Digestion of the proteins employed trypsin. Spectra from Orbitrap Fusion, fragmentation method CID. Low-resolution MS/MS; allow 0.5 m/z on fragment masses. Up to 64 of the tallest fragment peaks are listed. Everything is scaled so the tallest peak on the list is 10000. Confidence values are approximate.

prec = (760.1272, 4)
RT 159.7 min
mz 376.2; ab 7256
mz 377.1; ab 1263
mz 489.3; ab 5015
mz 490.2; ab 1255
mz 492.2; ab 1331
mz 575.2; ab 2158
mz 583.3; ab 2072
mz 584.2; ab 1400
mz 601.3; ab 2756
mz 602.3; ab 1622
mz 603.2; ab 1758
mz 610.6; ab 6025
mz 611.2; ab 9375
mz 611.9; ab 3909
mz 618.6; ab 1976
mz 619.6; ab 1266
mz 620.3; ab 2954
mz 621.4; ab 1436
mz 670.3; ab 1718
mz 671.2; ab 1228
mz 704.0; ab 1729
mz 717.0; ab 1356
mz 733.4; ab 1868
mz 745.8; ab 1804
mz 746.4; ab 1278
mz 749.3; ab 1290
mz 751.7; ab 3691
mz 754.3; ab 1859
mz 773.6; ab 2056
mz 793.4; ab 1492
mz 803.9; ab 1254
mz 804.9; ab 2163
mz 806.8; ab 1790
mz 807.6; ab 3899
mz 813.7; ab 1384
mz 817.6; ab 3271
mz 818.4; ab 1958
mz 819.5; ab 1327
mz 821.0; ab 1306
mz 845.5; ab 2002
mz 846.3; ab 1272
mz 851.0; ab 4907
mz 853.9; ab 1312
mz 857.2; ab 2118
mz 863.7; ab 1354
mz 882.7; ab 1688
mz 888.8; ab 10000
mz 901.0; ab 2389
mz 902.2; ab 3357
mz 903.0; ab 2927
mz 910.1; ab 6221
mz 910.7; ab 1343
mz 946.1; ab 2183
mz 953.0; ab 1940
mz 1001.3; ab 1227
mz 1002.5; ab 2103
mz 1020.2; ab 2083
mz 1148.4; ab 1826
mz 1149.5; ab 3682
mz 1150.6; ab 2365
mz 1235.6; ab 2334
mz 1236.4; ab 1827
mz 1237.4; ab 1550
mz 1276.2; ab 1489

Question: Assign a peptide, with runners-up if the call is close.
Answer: [Acetyl]-MNHTVQTFFSPVNSGQPPNYEMLK[TMT6plex] - 0.99

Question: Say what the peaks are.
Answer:
| m/z | ion |
|---|---|
| 376.2 | y1 |
| 377.1 | y1 M+1 |
| 489.3 | y2 |
| 490.2 | y2 M+1 |
| 620.3 | y3 |
| 621.4 | y3 M+1 |
| 749.3 | y4 |
| 773.6 | b13^2+ |
| 803.9 | y12^2+ |
| 845.5 | b15^2+ |
| 902.2 | y14^2+ |
| 1001.3 | b8 |
| 1148.4 | b9 |
| 1235.6 | b10 |
| 1236.4 | b10 M+1 |

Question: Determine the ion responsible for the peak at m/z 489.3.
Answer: Peak at m/z 489.3, assigned y2: the last 2 residues (LK), charge 1+.

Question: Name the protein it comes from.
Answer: Interferon-induced transmembrane protein 3 (IFITM3, Q01628), residues 1 to 24; number of other genes with the same peptide: 1.

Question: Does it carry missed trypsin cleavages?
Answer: Count: 0.

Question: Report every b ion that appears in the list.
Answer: b8, b9, b10, b13 and b15.